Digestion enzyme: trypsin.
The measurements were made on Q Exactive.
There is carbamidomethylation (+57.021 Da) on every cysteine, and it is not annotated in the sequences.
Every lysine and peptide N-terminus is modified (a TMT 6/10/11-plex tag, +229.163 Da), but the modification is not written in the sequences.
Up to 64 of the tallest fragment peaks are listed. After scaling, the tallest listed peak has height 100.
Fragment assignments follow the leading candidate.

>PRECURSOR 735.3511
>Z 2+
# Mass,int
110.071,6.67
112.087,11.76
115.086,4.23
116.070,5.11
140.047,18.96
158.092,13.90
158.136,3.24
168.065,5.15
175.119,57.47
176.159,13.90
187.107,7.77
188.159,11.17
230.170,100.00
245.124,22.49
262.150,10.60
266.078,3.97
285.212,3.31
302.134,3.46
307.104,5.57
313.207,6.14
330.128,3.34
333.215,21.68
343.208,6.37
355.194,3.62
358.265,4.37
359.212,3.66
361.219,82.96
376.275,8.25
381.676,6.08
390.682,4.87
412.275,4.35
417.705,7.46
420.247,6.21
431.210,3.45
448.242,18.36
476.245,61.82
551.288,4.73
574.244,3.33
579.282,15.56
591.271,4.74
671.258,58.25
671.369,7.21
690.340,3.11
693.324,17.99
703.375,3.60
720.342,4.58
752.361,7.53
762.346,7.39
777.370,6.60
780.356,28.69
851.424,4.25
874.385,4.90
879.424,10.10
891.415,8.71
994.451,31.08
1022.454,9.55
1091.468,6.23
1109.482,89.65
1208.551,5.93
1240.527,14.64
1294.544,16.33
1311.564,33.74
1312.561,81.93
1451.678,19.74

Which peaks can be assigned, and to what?
175.119: y1 +R
262.150: y2 +S
361.219: y3 +V
476.245: y4 +D
591.271: y5 +D
690.340: y6 +V
777.370: y7 +S
891.415: y8 +N
1022.454: y9 +M
448.242: b2 +MS
579.282: b3 +M
693.324: b4 +N
780.356: b5 +S
879.424: b6 +V
994.451: b7 +D
1109.482: b8 +D
1208.551: b9 +V
158.092: y1-NH3
245.124: y2-NH3
343.208: y3-H2O
574.244: y5-NH3
874.385: y8-NH3
762.346: b5-H2O
1091.468: b8-H2O
333.215: a1
420.247: a2
551.288: a3
752.361: a5
851.424: a6
187.107: SV internal
302.134: SVD internal
330.128: VDD internal
112.087: imm(R-NH3)
230.170: intact tag

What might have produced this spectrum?
MSMNSVDDVSR
Conf.: high

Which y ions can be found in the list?
y1, y2, y3, y4, y5, y6, y7, y8 and y9.

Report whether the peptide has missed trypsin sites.
No, none.